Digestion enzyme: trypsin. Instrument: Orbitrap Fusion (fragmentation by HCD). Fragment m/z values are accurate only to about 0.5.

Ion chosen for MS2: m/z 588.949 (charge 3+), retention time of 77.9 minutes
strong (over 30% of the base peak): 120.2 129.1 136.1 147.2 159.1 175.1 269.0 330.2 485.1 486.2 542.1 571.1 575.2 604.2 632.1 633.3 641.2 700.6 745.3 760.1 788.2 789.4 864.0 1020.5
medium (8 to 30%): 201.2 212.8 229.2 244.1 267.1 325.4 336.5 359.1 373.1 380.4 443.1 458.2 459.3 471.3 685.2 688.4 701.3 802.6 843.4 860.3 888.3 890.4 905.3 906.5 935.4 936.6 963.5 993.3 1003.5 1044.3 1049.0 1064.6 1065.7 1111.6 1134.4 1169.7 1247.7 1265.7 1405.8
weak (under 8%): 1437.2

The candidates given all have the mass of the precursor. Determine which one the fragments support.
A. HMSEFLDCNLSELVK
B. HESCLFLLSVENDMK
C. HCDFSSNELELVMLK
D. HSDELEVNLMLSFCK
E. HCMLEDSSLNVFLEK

The answer is A. Per candidate, the matched b and y ions number 16 for A, 6 for B, 2 for C, 3 for D and 6 for E.

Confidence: 0.99
Peak identities:
* 129.1 = y1-H2O+
* 147.2 = y1+
* 269.0 = b2+
* 359.1 = y3+
* 373.1 = b6++
* 485.1 = b4+
* 575.2 = y5+
* 632.1 = b5+
* 633.3 = b5+ iso1
* 641.2 = y11++
* 688.4 = y6+
* 745.3 = b6+
* 760.1 = b13++
* 860.3 = b7+
* 905.3 = y8+
* 906.5 = y8+ iso1
* 1020.5 = y9+